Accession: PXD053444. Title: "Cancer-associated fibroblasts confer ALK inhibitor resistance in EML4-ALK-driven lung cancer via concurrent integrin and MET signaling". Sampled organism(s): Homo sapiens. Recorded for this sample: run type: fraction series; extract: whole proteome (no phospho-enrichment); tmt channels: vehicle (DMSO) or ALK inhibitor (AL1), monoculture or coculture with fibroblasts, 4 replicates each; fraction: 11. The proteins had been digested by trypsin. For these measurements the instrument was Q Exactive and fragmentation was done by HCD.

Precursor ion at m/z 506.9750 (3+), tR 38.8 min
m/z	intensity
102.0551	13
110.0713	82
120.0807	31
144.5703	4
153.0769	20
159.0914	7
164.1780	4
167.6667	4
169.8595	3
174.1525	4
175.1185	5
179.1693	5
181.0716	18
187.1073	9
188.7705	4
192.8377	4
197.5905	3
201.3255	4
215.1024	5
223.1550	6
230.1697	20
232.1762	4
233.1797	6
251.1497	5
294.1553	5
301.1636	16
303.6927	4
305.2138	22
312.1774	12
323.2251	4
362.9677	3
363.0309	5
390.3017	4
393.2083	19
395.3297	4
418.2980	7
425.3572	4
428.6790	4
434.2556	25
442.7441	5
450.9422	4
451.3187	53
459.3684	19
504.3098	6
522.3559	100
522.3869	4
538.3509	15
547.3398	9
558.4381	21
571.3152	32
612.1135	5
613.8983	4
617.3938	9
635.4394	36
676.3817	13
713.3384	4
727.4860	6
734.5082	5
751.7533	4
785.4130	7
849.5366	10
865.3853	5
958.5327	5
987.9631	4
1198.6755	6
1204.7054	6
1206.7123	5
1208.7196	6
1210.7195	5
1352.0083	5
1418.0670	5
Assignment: [+304.2071]-EHVDVIAK[+304.2071]
How sure: 99%
Error: -2.0 ppm
Explained intensity: 51%
Bonds covered: 7 of 7
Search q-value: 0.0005
Source protein: Protein RRP5 homolog (PDCD11, Q14690)
Species: Homo sapiens
Fragment ions:
mz,ion
522.36,y2
110.07,immonium H
451.32,y1
635.44,y3
571.32,b2
434.26,b1
305.21,whole tag
393.21,b4²⁺
102.06,immonium E
849.54,y5
187.11,internal VD-CO
785.41,b4
215.10,internal VD
734.51,y4
442.74,b5²⁺